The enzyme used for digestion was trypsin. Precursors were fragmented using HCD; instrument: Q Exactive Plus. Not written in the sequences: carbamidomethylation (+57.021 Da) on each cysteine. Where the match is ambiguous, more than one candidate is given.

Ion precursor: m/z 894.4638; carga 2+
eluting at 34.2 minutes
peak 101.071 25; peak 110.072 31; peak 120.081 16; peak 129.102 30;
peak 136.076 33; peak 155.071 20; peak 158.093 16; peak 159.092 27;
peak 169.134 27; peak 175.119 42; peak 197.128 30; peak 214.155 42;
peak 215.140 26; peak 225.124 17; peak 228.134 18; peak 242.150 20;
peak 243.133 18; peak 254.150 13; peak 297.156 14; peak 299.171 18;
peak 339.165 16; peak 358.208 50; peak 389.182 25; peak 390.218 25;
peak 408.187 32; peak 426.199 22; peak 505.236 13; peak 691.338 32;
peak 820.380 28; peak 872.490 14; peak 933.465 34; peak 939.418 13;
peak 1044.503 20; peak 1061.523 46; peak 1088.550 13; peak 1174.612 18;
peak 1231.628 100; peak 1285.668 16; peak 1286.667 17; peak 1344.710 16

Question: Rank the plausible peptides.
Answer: {"ELNSLGIQLESVDNTR": "very high"}

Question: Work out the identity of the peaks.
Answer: 175.119 (y1); 505.236 (y4); 691.338 (y6); 820.380 (y7); 933.465 (y8); 1061.523 (y9); 1174.612 (y10); 1231.628 (y11); 1344.710 (y12); 243.133 (b2); 158.093 (y1-17); 1044.503 (y9-17); 225.124 (b2-18); 339.165 (b3-18); 426.199 (b4-18); 215.140 (a2); 214.155 (int(IQ-28)); 228.134 (int(LN)); 242.150 (int(IQ)); 299.171 (int(GIQ)); 101.071 (Imm-Q)

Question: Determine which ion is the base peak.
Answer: The peak at m/z 1231.628 belongs to y11, i.e. the last 11 residues (GIQLESVDNTR), charge 1+.

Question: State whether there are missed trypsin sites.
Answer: Count: 0.